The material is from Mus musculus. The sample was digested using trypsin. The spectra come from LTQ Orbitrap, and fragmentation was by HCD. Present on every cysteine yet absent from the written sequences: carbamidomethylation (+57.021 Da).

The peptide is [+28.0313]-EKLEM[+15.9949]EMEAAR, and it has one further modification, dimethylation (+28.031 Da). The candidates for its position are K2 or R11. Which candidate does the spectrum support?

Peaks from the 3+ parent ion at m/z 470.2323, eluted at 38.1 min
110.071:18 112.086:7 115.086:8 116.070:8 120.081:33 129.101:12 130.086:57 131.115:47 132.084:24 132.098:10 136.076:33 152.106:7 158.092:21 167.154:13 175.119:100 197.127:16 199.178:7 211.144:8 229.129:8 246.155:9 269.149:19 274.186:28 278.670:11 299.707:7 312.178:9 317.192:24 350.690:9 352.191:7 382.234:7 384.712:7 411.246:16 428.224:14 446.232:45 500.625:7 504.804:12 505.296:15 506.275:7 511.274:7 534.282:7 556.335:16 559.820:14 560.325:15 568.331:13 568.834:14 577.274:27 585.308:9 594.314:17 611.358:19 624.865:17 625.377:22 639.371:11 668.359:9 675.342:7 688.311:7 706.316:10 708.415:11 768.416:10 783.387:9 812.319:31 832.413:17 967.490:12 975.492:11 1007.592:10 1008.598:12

It sits on K2: [+28.0313]-EK[+28.0313]LEM[+15.9949]EMEAAR. The ions y1 at 175.119, y4 at 446.232 and y5 at 577.274 fit K2 and not R11.

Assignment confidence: probable
Peaks accounted for: 175.12 = y1, 246.16 = y2, 317.19 = y3, 446.23 = y4, 577.27 = y5, 706.32 = y6, 556.34 = b4, 278.67 = b4++, 352.19 = b5++, 832.41 = b6, 158.09 = y1-NH3, 229.13 = y2-NH3, 428.22 = y4-H2O, 688.31 = y6-H2O, 639.37 = b5-CH4SO, 768.42 = b6-CH4SO, 130.09 = a1, 112.09 = immonium R-NH3